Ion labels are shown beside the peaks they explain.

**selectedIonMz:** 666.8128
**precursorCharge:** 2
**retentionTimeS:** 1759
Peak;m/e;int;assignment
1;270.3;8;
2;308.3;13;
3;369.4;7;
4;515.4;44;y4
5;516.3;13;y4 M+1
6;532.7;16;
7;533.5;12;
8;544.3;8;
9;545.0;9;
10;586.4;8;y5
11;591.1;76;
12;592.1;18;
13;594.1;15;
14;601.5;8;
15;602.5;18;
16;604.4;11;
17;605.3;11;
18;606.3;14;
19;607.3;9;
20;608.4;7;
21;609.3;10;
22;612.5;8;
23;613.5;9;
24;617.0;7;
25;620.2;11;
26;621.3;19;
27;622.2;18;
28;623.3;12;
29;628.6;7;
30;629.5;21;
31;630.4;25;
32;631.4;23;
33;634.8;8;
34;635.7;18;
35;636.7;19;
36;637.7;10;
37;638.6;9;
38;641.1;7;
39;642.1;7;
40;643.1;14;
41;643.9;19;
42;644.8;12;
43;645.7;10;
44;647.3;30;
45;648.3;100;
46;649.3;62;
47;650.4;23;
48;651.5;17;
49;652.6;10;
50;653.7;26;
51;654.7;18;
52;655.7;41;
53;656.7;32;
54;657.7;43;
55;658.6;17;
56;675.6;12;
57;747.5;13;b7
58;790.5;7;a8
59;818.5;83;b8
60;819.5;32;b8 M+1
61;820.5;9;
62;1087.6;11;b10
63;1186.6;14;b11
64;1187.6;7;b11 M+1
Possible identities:
#1 RAC[Carbamidomethyl]GC[Carbamidomethyl]AAAPD[Carbamidomethyl]VK: more likely than not
Precursor neutral mass: 1331.611 Da

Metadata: This sample is of Homo sapiens origin. Sample conditions: material: carotid atherosclerotic plaque tissue; clinical group: carotid atherosclerosis; method: SDS-PAGE in-gel tryptic digest, label-free LC-MS/MS; fraction: gel band 1. Cleavage enzyme: trypsin. Tandem mass spectra were obtained by CID. Expect fragment mass errors of up to 0.5 m/z.